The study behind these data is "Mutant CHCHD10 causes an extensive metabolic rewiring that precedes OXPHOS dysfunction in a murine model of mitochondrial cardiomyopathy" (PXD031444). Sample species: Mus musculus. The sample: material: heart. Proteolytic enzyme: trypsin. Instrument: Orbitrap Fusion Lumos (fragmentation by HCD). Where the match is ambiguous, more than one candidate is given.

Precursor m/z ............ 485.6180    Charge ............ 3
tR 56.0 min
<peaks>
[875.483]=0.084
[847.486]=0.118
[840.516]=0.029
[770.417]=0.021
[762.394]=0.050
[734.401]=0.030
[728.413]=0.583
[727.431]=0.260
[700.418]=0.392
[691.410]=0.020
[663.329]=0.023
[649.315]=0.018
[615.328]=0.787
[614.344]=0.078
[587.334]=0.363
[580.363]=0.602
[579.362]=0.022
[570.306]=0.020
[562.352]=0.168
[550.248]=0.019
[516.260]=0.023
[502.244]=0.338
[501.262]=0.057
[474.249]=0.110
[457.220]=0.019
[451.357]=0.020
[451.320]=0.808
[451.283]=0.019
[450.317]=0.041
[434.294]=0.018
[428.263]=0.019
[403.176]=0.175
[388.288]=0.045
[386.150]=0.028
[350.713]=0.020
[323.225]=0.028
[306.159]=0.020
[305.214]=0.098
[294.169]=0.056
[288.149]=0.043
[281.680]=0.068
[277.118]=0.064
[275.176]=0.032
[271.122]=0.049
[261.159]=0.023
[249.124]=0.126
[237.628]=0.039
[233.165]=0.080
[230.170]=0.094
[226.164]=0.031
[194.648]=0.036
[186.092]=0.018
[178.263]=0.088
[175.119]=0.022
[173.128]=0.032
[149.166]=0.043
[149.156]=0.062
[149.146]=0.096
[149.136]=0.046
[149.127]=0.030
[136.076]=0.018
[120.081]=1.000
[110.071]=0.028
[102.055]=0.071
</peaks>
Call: MRDVILFEK(tmtpro), very high
Calculated mass: 1453.8288 Da
Precursor mass error: +2.3 ppm
Matched intensity: 83%
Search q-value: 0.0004
Organism: Mus musculus
Neutral mass: 1453.832 Da
Fragment ions: 120.081 (imm F); 451.320 (y1); 615.328 (b5); 580.363 (y2); 728.413 (b6); 700.418 (a6); 587.334 (a5); 502.244 (b4); 727.431 (y3); 403.176 (b3); 562.352 (y2-H2O); 249.124 (internal FE-CO); 847.486 (a7); 474.249 (a4); 305.214 (intact tag); 875.483 (b7); 233.165 (internal LF-CO); 102.055 (imm E); 281.680 (y2-H2O^2); 277.118 (internal FE); 271.122 (b2-NH3); 288.149 (b2); 226.164 (y1^2); 840.516 (y4); 386.150 (b3-NH3); 261.159 (internal LF); 434.294 (y1-NH3)